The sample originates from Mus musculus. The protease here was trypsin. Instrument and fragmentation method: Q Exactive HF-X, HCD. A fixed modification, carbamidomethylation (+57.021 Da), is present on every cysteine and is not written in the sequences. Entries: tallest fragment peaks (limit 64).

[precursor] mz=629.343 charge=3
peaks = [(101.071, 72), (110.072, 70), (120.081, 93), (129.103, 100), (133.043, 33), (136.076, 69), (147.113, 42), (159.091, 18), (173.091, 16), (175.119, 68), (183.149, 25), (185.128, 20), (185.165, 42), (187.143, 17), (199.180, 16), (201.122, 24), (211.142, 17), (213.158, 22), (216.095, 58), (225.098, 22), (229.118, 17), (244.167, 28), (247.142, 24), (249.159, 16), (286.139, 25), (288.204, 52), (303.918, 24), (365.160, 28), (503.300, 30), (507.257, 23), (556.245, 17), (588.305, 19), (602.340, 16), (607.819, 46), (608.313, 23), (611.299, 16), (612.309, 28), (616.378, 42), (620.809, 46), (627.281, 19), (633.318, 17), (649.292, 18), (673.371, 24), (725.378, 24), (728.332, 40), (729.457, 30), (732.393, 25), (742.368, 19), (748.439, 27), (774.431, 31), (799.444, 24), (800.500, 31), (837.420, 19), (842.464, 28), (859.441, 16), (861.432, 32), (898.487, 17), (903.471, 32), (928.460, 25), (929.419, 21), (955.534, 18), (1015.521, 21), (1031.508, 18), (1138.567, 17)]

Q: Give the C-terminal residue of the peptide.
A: Arginine (R)

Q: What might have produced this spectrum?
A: {"VISHPTLPISITAHEDR": "confident"}

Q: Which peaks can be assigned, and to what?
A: 110.07 -> imm. H | 175.12 -> y(1) | 185.17 -> a(2) | 213.16 -> b(2) | 556.25 -> y(4) | 627.28 -> y(5) | 725.38 -> y(13)(2+) | 728.33 -> y(6) | 748.44 -> b(7) | 837.42 -> y(15)(2+) | 928.46 -> y(8) | 1138.57 -> y(10)

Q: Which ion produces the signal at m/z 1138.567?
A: The peak at m/z 1138.567 is assigned to y(10), which represents the last 10 residues (PISITAHEDR), charge 1+.

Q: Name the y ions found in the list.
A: y1, y4, y5, y6, y8, y10, y13 and y15.